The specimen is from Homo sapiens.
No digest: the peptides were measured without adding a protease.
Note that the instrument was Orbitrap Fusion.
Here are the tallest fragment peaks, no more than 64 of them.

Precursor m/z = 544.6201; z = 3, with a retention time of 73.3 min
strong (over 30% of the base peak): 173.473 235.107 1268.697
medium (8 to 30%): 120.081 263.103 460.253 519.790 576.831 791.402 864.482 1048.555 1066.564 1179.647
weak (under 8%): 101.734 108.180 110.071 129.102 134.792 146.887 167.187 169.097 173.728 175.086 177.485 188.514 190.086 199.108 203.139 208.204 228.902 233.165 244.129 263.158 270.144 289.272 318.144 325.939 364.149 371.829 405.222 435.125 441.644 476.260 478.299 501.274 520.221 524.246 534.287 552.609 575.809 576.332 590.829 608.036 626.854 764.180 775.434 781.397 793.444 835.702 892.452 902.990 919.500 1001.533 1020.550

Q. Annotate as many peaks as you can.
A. 110.071: immonium H; 120.081: immonium F; 169.097: internal PA; 199.108: internal TP; 203.139: y2; 235.107: a2; 244.129: internal DK; 263.103: b2; 270.144: internal TPA; 364.149: b3; 405.222: internal PAVH; 476.260: internal PAVHA; 478.299: y4; 501.274: y9²⁺; 775.434: y7-H2O; 793.444: y7; 864.482: y8; 1001.533: y9; 1268.697: y12

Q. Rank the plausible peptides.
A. DFTPAVHASLDKFLA [confident]

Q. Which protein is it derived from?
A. Hemoglobin subunit alpha (HBA, P01966, Bos taurus), residues 117 to 131.